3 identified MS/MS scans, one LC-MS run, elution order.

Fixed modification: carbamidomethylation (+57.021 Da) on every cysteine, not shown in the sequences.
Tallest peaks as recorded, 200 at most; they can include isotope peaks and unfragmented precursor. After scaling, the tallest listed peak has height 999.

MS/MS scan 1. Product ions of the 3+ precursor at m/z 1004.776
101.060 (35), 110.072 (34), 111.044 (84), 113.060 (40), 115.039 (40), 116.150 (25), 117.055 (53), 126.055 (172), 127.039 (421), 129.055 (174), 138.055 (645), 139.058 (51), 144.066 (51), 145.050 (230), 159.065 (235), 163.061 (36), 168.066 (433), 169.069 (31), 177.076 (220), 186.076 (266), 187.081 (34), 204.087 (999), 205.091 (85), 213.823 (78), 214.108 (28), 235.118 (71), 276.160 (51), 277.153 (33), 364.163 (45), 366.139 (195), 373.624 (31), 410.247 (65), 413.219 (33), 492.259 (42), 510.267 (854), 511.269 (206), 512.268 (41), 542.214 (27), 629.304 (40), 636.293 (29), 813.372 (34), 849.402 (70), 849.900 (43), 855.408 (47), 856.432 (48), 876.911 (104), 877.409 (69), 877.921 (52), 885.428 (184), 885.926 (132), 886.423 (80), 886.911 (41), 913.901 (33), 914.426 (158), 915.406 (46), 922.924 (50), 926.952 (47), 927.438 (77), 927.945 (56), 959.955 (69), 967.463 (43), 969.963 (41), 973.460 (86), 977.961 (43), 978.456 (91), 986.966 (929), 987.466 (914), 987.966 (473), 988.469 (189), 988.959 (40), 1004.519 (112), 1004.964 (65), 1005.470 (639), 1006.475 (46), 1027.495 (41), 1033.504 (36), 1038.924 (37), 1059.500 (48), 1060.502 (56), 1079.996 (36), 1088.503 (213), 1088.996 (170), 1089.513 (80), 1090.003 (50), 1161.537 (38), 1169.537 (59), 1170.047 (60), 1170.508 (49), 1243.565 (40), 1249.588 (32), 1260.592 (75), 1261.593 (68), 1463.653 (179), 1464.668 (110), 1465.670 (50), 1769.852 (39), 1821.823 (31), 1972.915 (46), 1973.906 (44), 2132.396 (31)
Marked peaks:
- imm(H), 110.07
- oxonium HexNAc fragment, 138.06
- oxonium HexNAc fragment isotope, 139.06
- oxonium HexNAc fragment, 144.07
- oxonium HexNAc-2H2O, 168.07
- oxonium HexNAc-2H2O isotope, 169.07
- oxonium HexNAc-H2O, 186.08
- oxonium HexNAc-H2O isotope, 187.08
- oxonium HexNAc, 204.09
- oxonium HexNAc isotope, 205.09
- int(PH), 235.12
- y2, 276.16
- b2, 277.15
- int(PHE), 364.16
- oxonium HexHexNAc, 366.14
- y3, 413.22
- y4-H2O, 492.26
- y4, 510.27
- y4 isotope, 511.27
- y4 2nd isotope, 512.27
- b6, 629.30
- b8, 856.43
- Y0++, 885.43
- Y0++ isotope, 885.93
- Y0++ 2nd isotope, 886.42
- y8, 914.43
- Y1++, 986.97
- Y1++ isotope, 987.47
- Y1++ 2nd isotope, 987.97
- Y1++ 3rd isotope, 988.47
- y9, 1027.50
- Y2++, 1088.50
- Y2++ isotope, 1089.00
- Y2+Fuc++, 1161.54
- Y3++, 1169.54
- Y3++ isotope, 1170.05
- b12-NH3, 1243.57
- b12, 1260.59
- b12 isotope, 1261.59
- Y0, 1769.85
- Y1, 1972.92
- Y1 isotope, 1973.91
Peptide candidates:
* LYAGSHNISTTDPHEK with an N-glycan of about 1241 Da, composition not settled, taking the precursor as the M+1 isotope peak (confidence 0.90)

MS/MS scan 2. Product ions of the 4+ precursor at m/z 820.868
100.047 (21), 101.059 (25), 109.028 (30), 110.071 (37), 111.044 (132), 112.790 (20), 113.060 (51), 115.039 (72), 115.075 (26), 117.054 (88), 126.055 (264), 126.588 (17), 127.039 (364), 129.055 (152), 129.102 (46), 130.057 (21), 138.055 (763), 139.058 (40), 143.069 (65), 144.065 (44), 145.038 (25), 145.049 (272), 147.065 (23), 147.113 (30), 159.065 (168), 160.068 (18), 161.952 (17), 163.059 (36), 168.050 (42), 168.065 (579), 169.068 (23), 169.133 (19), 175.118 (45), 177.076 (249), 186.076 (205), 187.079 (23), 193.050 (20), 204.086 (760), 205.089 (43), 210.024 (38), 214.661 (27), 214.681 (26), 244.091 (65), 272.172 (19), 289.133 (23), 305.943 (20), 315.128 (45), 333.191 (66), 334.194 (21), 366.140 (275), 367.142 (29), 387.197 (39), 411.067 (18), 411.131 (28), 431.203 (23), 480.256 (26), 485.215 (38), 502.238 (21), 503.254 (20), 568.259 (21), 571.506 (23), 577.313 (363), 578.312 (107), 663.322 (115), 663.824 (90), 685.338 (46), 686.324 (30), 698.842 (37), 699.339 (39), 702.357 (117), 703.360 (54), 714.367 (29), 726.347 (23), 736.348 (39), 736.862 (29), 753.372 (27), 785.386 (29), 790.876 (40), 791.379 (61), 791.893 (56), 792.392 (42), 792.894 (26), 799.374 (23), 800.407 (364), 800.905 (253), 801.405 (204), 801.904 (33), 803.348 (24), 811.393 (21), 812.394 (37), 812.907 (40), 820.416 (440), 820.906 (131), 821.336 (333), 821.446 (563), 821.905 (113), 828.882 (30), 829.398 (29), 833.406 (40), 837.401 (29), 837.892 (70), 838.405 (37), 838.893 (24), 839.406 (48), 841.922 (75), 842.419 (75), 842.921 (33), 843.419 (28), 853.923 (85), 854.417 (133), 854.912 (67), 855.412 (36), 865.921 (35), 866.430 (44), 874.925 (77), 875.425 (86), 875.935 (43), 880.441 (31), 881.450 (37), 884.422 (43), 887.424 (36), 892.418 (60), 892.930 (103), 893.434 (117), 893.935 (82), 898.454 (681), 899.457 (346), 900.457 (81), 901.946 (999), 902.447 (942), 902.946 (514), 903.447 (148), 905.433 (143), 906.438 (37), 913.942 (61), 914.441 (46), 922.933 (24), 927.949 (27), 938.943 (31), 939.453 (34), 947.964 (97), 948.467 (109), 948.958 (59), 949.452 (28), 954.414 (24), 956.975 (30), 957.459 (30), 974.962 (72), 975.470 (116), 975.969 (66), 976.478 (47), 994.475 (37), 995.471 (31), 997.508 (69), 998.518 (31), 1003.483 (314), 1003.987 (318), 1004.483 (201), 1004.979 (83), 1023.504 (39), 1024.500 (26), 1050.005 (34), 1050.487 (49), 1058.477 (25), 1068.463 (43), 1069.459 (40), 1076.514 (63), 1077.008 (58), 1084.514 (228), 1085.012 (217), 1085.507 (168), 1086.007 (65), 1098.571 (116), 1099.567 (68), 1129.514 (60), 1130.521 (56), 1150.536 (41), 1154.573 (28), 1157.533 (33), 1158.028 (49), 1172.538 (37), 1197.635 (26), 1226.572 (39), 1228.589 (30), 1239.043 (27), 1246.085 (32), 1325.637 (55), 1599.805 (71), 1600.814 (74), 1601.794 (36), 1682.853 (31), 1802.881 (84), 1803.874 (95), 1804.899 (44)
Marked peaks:
- imm(H), 110.07
- y1-H2O, 129.10
- oxonium HexNAc fragment, 138.06
- oxonium HexNAc fragment isotope, 139.06
- oxonium HexNAc fragment, 144.07
- y1, 147.11
- oxonium HexNAc-2H2O, 168.07
- oxonium HexNAc-2H2O isotope, 169.07
- oxonium HexNAc-H2O, 186.08
- oxonium HexNAc-H2O isotope, 187.08
- oxonium HexNAc, 204.09
- oxonium HexNAc isotope, 205.09
- y2, 333.19
- y2 isotope, 334.19
- oxonium HexHexNAc, 366.14
- oxonium HexHexNAc isotope, 367.14
- b4-NH3, 485.22
- y4, 577.31
- y4 isotope, 578.31
- b6-NH3, 685.34
- b6, 702.36
- b6 isotope, 703.36
- y5, 714.37
- y12++, 736.35
- Y0++, 800.41
- Y0++ isotope, 800.91
- Y0++ 2nd isotope, 801.41
- Y0++ 3rd isotope, 801.90
- y7-H2O, 880.44
- y7, 898.45
- y7 isotope, 899.46
- y7 2nd isotope, 900.46
- Y1++, 901.95
- Y1++ isotope, 902.45
- Y1++ 2nd isotope, 902.95
- Y1++ 3rd isotope, 903.45
- Y1+Fuc++, 974.96
- Y1+Fuc++ isotope, 975.47
- Y1+Fuc++ 2nd isotope, 975.97
- Y1+Fuc++ 3rd isotope, 976.48
- y8, 997.51
- y8 isotope, 998.52
- Y2++, 1003.48
- Y2++ isotope, 1003.99
- Y2++ 2nd isotope, 1004.48
- Y2++ 3rd isotope, 1004.98
- b9, 1023.50
- b9 isotope, 1024.50
- Y2+Fuc++, 1076.51
- Y2+Fuc++ isotope, 1077.01
- Y3++, 1084.51
- Y3++ isotope, 1085.01
- Y3++ 2nd isotope, 1085.51
- Y3++ 3rd isotope, 1086.01
- y9, 1098.57
- y9 isotope, 1099.57
- Y0, 1599.81
- Y0 isotope, 1600.81
- Y1, 1802.88
- Y1 isotope, 1803.87
Peptide candidates:
* KCNVTVPSHPFWK, glycosylated (about 1679 Da of glycan, composition uncertain), taking the precursor as the M+2 isotope peak (confidence 0.90)

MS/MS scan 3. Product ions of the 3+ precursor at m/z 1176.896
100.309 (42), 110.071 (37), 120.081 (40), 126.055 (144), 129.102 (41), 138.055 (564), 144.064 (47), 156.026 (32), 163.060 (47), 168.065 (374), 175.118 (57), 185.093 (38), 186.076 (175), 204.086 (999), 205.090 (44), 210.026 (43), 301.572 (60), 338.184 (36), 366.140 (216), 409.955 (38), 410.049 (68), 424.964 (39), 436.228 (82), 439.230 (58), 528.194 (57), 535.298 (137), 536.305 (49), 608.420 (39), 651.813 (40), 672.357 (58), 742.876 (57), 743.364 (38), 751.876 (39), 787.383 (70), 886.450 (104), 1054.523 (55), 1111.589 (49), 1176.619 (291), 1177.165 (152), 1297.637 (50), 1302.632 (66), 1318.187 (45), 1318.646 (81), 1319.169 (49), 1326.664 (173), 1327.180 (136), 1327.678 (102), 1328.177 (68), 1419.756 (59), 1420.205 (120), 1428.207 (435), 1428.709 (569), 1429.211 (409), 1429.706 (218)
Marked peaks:
- imm(H), 110.07
- oxonium HexNAc fragment, 138.06
- oxonium HexNAc fragment, 144.06
- oxonium HexNAc-2H2O, 168.07
- y1, 175.12
- oxonium HexNAc-H2O, 186.08
- oxonium HexNAc, 204.09
- oxonium HexNAc isotope, 205.09
- y2, 338.18
- oxonium HexHexNAc, 366.14
- b5, 436.23
- y3, 439.23
- oxonium Hex2HexNAc, 528.19
- b6, 535.30
- b6 isotope, 536.31
- b7, 672.36
- b15-H2O++, 742.88
- b15++, 751.88
- b8, 787.38
- b9, 886.45
- b13, 1302.63
- Y0++, 1326.66
- Y1++, 1428.21
- Y1++ isotope, 1428.71
- Y1++ 2nd isotope, 1429.21
- Y1++ 3rd isotope, 1429.71
Peptide candidates:
* GGALHVHDVSITDLSWLVQNATYR, glycosylated (about 876 Da of glycan, composition uncertain) (confidence 0.90)

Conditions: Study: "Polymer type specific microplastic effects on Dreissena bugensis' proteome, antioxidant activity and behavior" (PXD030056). organism=Dreissena rostriformis bugensis. Sample conditions: material: digestive gland. Proteins were digested with trypsin. The instrument was Q Exactive HF-X.